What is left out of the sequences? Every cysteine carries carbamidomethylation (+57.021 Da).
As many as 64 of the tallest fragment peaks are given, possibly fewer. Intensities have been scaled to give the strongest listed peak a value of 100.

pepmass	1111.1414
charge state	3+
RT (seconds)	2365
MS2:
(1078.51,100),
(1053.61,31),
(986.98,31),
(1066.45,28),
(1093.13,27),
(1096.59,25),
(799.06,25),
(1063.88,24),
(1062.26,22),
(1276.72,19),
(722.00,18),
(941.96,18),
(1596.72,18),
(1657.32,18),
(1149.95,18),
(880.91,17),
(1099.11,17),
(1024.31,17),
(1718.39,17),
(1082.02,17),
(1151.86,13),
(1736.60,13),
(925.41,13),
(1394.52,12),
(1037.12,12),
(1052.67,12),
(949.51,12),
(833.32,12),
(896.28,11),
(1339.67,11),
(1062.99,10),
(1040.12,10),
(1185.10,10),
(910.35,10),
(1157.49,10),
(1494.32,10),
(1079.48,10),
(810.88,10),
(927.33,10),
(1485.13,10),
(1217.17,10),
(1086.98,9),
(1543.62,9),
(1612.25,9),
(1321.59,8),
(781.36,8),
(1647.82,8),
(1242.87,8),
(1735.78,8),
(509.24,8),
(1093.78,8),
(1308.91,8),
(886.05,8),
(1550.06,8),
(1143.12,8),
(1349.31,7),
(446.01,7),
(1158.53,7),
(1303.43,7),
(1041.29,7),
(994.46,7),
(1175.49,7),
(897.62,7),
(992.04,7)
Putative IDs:
* (ac)-ALVTVQRS(ph)PTPSTTSSPCASEADSGEEECR, 0.40
* (ac)-ALVTVQRSPT(ph)PSTTSSPCASEADSGEEECR, 0.35
* (ac)-ALVTVQRSPTPSTTSS(ph)PCASEADSGEEECR, 0.05
What each peak is (top candidate): 446.01 (y3-H2O), 781.36 (b14(2+)), 799.06 (y14(2+)), 833.32 (y15-H2O(2+)), 886.05 (y16(2+)), 949.51 (a8), 986.98 (y18(2+)), 1078.51 (parent-H3PO4(3+)), 1157.49 (b10-H2O), 1175.49 (b10), 1321.59 (y12-H2O or b26-H3PO4(2+)), 1339.67 (y24(2+) or y12), 1596.72 (y14), 1735.78 (b16)

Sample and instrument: Source species: Mus musculus. Cleaved with trypsin. Spectra were acquired by CID fragmentation; the instrument was LTQ Orbitrap. Fragment m/z values are accurate only to about 0.5.